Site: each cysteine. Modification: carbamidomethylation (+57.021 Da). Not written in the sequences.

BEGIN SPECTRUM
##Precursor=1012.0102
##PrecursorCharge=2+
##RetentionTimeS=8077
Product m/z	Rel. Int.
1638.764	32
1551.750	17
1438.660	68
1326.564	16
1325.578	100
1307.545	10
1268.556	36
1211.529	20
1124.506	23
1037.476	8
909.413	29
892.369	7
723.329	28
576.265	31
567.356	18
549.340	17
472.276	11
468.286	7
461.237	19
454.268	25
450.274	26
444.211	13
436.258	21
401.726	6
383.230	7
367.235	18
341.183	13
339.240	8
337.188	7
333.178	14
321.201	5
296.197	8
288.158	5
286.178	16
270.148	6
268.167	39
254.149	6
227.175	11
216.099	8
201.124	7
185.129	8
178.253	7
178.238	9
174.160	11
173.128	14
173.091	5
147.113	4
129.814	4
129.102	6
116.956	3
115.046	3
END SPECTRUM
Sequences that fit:
* IATVSILGGSSQWFDQGEK 99%
Formula: C90H139N23O30
Theoretical neutral mass: 2022.0058 Da
Share of listed intensity explained: 75%
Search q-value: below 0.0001
Taxon: Caenorhabditis elegans
Measured neutral mass: 2022.006 Da
Peaks accounted for: y1-H2O 129.102; y1 147.113; AT internal 173.091; TV-CO internal 173.128; b2 185.129; TV internal 201.124; SQ internal 216.099; IL internal 227.175; b3-H2O 268.167; b3 286.178; TVS internal 288.158; y3 333.178; b4-H2O 367.235; y4-NH3 444.211; b5-H2O 454.268; y4 461.237; b5 472.276; b6-H2O 567.356; y5 576.265; y6 723.329; y7 909.413; y8 1037.476; y9 1124.506; y10 1211.529; y11 1268.556; y12 1325.578; y13 1438.660; y14 1551.750; y15 1638.764

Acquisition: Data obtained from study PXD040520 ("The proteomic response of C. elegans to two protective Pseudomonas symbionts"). The sample derives from Caenorhabditis elegans. The sample: material: whole body; genotype: wild type; treatment: Escherichia coli OP50 (control); time: 12 h post L4 (young adult); medium: peptone-free medium plates. Digestion: trypsin. Instrument: Orbitrap Fusion Lumos; fragmentation: HCD.